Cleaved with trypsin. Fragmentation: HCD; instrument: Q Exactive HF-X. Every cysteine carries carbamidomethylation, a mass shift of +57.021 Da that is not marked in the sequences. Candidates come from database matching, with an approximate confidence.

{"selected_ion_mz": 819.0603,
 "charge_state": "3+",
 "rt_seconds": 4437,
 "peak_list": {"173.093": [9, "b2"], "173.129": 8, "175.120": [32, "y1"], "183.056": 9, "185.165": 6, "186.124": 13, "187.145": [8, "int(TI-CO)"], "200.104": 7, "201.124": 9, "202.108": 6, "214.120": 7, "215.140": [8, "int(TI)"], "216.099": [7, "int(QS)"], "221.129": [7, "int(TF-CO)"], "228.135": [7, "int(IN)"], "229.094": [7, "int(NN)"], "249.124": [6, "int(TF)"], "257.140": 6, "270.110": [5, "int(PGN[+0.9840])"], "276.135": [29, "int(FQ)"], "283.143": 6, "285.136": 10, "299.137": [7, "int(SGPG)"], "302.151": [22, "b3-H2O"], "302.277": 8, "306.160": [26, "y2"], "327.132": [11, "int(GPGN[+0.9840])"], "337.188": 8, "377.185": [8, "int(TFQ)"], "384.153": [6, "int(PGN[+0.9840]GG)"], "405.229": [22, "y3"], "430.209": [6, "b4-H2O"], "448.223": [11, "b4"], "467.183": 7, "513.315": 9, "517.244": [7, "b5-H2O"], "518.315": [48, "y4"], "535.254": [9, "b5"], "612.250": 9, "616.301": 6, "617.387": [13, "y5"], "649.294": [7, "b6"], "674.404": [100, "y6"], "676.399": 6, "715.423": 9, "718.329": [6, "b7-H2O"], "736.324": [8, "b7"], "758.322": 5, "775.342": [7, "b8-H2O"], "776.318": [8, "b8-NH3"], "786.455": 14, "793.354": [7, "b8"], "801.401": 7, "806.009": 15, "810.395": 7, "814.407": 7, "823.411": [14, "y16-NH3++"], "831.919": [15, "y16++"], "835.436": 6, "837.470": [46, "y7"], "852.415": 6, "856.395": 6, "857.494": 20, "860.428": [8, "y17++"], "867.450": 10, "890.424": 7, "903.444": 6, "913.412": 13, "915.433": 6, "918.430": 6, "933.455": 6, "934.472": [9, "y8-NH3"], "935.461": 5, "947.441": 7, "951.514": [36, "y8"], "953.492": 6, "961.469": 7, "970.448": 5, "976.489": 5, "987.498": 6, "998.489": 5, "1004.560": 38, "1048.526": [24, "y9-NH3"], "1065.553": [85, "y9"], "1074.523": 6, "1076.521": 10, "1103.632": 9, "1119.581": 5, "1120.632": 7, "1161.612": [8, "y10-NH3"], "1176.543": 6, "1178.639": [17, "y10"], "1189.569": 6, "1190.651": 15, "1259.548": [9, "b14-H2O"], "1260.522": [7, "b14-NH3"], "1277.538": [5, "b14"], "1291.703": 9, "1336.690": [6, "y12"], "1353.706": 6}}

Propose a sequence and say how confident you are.
#1 ATFQSNSGPGN[+0.9840]GGTINNYGVLVMR, high

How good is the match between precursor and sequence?
Calculated m/z 819.0605 implies an error of -0.3 ppm.

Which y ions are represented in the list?
y1, y2, y3, y4, y5, y6, y7, y8, y9, y10, y12, y16 and y17.

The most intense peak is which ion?
That's y6 at m/z 674.404, in other words the last 6 residues (GVLVMR), charge 1+.